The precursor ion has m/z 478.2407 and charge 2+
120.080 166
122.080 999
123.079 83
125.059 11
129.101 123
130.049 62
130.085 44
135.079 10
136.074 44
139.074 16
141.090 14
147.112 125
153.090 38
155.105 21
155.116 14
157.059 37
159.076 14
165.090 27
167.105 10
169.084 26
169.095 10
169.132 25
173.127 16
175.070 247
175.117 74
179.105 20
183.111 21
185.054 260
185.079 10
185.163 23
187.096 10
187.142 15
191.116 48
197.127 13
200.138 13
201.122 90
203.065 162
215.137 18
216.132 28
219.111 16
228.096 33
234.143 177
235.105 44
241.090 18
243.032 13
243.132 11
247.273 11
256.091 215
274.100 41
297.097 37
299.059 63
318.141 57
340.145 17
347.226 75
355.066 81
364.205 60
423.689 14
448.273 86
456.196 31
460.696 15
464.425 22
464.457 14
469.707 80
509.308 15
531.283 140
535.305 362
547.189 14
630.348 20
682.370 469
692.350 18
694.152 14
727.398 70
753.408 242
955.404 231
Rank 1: DSAFSTLSK (99%)
Mods: none
Molecular formula: C41H66N10O16
Calculated monoisotopic mass: 954.4658 Da
Matched intensity: 54%
Cleavages seen: 7 of 8
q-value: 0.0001
Matched peaks: 120.080 -> immonium F, 129.101 -> y1-H2O, 130.085 -> y1-NH3, 147.112 -> y1, 159.076 -> SA internal, 173.127 -> LS-CO internal, 175.070 -> a2, 183.111 -> LS-H2O internal, 185.054 -> b2-H2O, 187.142 -> TL-CO internal, 191.116 -> AF-CO internal, 197.127 -> TL-H2O internal, 201.122 -> LS internal, 203.065 -> b2, 215.137 -> TL internal, 216.132 -> y2-H2O, 219.111 -> AF internal, 234.143 -> y2, 235.105 -> FS internal, 256.091 -> b3-H2O, 274.100 -> b3, 347.226 -> y3, 448.273 -> y4, 535.305 -> y5, 682.370 -> y6, 753.408 -> y7

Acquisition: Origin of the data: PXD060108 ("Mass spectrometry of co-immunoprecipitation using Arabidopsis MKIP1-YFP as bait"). Sample from Arabidopsis thaliana. Conditions of this sample: strain: Col-0; extract: anti-YFP co-immunoprecipitate. Proteolytic enzyme: trypsin. Instrument = Q Exactive. Note that fragments of known charge are reported as if singly charged.